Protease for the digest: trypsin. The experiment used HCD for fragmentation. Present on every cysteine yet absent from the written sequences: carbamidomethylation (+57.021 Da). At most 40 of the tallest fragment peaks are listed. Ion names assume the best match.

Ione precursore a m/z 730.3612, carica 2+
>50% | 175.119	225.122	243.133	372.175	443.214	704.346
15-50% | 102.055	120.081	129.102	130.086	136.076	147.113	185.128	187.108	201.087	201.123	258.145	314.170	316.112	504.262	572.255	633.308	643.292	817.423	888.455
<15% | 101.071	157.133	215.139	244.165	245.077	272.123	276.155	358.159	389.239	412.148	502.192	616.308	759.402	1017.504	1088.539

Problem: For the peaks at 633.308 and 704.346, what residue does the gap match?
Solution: The match is alanine (A): gap 71.038, residue mass 71.037.

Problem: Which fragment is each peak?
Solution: a1 102.055; y1-H2O 129.102; y1-NH3 130.086; y1 147.113; int AL-CO 157.133; int AL 185.128; int EA 201.087; a2 215.139; b2-H2O 225.122; b2 243.133; int ED 245.077; y2-H2O 258.145; int AEA 272.123; y2 276.155; int LEA 314.170; int AED 316.112; int EDI 358.159; b3 372.175; y3 389.239; b4 443.214; y4 504.262; b5 572.255; y5 633.308; b6 643.292; y6 704.346; y7 817.423; y8 888.455; y9 1017.504; y10 1088.539

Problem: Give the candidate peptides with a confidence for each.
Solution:
1. (+42.01)-SLEAEALAEDIEK - almost certain

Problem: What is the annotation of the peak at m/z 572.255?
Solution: That peak, m/z 572.255, is b5: the first 5 residues (SLEAE), charge 1+.

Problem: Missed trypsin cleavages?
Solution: There are none.

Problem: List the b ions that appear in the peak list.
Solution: b2, b3, b4, b5 and b6.

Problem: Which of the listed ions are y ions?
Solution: y1, y2, y3, y4, y5, y6, y7, y8, y9 and y10.